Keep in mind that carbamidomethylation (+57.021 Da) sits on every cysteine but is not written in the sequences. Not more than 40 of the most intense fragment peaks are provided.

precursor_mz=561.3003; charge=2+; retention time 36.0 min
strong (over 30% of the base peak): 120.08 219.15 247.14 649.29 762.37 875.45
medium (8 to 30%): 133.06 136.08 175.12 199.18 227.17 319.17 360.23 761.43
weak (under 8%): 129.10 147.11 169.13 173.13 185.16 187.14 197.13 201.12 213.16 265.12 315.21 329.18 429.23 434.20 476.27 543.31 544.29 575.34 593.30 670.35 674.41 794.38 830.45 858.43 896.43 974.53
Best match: FVLLSQDGSR (very high)
Modifications: none
Calculated monoisotopic mass: 1120.5877 Da
Protein's organism: Caenorhabditis elegans
Measured neutral mass: 1120.586 Da
Marked peaks: F immonium = 120.08, internal LS-CO = 173.13, y1 = 175.12, internal VL-CO = 185.16, internal LL-CO = 199.18, internal LS = 201.12, internal VL = 213.16, a2 = 219.15, internal LL = 227.17, b2 = 247.14, y3 = 319.17, internal LSQ = 329.18, b3 = 360.23, y8-H2O++ = 429.23, y4 = 434.20, y6 = 649.29, y7 = 762.37, y8-NH3 = 858.43, y8 = 875.45, y9 = 974.53

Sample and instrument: Sample from Caenorhabditis elegans. Sample conditions: material: embryos; treatment: heat stress (26 °C); extract: GFP-Trap immunoprecipitation. Protease for the digest: trypsin. Spectra from Orbitrap Exploris 480, fragmentation method HCD.